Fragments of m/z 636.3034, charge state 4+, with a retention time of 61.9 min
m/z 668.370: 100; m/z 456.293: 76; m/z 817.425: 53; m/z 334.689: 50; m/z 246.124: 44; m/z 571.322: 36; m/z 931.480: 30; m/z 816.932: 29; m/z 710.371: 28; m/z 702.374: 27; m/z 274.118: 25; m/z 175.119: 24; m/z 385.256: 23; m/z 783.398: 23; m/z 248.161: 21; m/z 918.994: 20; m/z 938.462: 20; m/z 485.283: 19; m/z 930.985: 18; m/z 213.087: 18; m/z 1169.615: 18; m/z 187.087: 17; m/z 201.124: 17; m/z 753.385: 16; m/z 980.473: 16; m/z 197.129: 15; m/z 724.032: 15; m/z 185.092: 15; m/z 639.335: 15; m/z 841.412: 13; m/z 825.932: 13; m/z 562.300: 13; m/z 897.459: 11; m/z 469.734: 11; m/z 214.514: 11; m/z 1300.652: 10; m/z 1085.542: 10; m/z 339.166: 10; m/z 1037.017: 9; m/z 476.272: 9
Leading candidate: SWASLFH(ox)DSKPSASSPMAYVETK, about even, 55% or SWASLFHDSKP(ox)SASSPMAYVETK, less likely, 15% or SWASLFHDSKPSASSPM(ox)AYVETK, less likely, 15%
These differ only in where the modification sits.
Protein: Ubiquitin carboxyl-terminal hydrolase 10 (Usp10, P52479)
Annotated peaks (best match):
246.124 → a(2)+
248.161 → y(2)+
274.118 → b(2)+
469.734 → y(8)++
476.272 → y(4)+
639.335 → y(5)+
710.371 → y(6)+
841.412 → y(7)+
938.462 → y(8)+

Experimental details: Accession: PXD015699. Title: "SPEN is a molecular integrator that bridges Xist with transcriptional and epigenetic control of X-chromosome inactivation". The sample analysed here came from Mus musculus. Sample details: material: nuclear extract; extract: GFP-trap immunoprecipitate. Cleaved with trypsin. Acquisition details: instrument Q Exactive HF-X, fragmentation HCD.